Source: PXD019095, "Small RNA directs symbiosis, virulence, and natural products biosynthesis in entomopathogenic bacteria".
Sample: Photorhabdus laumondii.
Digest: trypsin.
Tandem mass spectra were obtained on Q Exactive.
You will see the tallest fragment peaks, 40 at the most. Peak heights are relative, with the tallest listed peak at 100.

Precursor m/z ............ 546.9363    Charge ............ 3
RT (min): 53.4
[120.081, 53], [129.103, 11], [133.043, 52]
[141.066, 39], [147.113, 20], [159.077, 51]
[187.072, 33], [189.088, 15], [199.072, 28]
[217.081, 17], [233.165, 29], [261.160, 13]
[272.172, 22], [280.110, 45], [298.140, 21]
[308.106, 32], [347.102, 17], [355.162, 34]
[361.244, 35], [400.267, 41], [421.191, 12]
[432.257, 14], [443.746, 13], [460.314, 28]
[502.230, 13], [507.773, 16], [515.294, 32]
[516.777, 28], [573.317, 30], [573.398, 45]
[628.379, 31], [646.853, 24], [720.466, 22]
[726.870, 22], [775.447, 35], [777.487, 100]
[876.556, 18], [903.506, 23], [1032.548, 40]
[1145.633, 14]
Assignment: GEC(+57.02)FIEQFLDKPR - firm, 99%
Bonds covered: 10 of 12 | Protein match: Biotin carboxylase (GPY51_15505, A0A6L9JR98) | Species: Photorhabdus laumondii | Neutral mass: 1637.787 Da
Identified fragments: [(120.081, "imm. F"), (133.043, "imm. C(cam)"), (159.077, "a2+"), (280.110, "internal C(+57.02)F-CO"), (400.267, "y3+"), (1032.548, "y8+"), (775.447, "y6+"), (187.072, "b2+"), (515.294, "y4+"), (308.106, "internal C(+57.02)F"), (628.379, "y5+"), (573.317, "y9++"), (233.165, "internal FI-CO"), (516.777, "y8++"), (646.853, "y10++"), (903.506, "y7+"), (272.172, "y2+"), (726.870, "y11++"), (347.102, "b3+"), (507.773, "y8-H2O++"), (1145.633, "y9+"), (443.746, "y7-NH3++"), (261.160, "internal FI"), (421.191, "internal C(+57.02)FI")]
Probable co-eluting peptide: ESVGFLVTIK, charge 2, m/z 546.82; its peaks: y1+ 147.113, b2+ 217.081, y3+ 361.244, y4+ 460.314, y5+ 573.398, y6+ 720.466, y7+ 777.487, y8+ 876.556